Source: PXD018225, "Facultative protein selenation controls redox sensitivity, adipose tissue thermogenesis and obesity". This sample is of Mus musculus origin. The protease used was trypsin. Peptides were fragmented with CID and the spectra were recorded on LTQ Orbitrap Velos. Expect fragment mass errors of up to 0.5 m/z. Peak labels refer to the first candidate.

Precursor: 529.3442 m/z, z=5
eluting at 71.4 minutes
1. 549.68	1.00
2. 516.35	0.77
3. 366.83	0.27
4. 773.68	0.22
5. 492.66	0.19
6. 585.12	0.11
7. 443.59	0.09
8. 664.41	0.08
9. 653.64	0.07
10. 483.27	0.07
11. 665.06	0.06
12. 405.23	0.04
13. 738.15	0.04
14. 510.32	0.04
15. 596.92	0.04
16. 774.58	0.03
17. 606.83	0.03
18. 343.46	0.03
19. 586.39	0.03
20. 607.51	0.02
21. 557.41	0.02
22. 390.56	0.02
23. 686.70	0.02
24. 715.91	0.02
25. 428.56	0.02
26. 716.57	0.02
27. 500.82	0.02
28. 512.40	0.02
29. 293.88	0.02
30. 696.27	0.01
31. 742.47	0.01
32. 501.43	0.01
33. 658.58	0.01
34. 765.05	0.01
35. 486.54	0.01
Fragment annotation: {"y(6)(2+)": 549.68, "b(10)(2+)": 773.68, "y(7)(2+)": 585.12, "b(8)(2+)": 664.41, "b(9)(2+)": 738.15, "y(3)": 586.39, "b(3)": 557.41, "y(9)(2+)": 715.91}
Shortlist:
1. (+229.16)-LTIQGLK(+229.16)DFAPGK(+229.16)PLK(+229.16) (confidence 0.99)
Formula: C113[13C]16H216N24[15N]4O29
Monoisotopic mass: 2641.6706 Da
Matched intensity: 44%
Bond coverage: 6 of 15
Protein: Aconitate hydratase, mitochondrial (Aco2, Q99KI0)
Residues: 724-739